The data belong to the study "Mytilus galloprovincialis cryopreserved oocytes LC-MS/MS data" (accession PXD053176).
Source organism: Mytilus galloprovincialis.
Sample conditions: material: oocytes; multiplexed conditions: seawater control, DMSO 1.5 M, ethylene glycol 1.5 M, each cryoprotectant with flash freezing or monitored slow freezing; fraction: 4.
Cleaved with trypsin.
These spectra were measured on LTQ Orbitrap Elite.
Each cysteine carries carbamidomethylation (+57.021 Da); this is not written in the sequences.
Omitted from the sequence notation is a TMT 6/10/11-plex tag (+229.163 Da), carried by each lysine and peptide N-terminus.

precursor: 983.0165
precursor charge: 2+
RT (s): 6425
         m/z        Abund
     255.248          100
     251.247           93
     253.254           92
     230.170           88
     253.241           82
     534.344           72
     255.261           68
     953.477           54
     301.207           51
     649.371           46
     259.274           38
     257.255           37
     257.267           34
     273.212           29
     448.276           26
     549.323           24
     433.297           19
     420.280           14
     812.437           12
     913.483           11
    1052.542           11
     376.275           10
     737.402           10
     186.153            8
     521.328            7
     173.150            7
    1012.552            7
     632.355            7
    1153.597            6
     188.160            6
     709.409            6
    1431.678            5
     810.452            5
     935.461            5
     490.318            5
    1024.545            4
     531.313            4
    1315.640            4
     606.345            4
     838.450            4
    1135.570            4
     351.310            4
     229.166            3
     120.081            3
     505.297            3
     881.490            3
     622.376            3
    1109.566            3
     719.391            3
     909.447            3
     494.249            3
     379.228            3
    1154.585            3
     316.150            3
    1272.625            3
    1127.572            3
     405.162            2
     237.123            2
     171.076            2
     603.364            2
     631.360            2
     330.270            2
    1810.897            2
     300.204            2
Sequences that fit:
* AFTTSTDVTYN[+0.9840]TGK: 99%
Mods: deamidation on N11
Calculated monoisotopic mass: 1964.0144 Da
Mass error: +2.0 ppm
Bond coverage: 12 of 13
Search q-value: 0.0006
Precursor neutral mass: 1964.018 Da
Matched peaks: 230.17 tag ion, 534.34 y3, 953.48 b7, 301.21 b1, 649.37 y4, 273.21 a1, 448.28 b2, 549.32 b3, 433.30 y2, 420.28 a2, 812.44 y5, 913.48 y6, 1052.54 b8, 376.28 y1, 737.40 b5, 521.33 a3, 1012.55 y7, 632.36 b4-H2O, 1153.60 b9, 709.41 a5, 1431.68 b11, 810.45 a6, 935.46 b7-H2O, 1024.55 a8, 531.31 b3-H2O, 838.45 b6, 120.08 imm. F, 1109.57 y8-H2O, 719.39 b5-H2O, 316.15 int. TDV, 1127.57 y8, 405.16 int. TSTD, 631.36 y4-H2O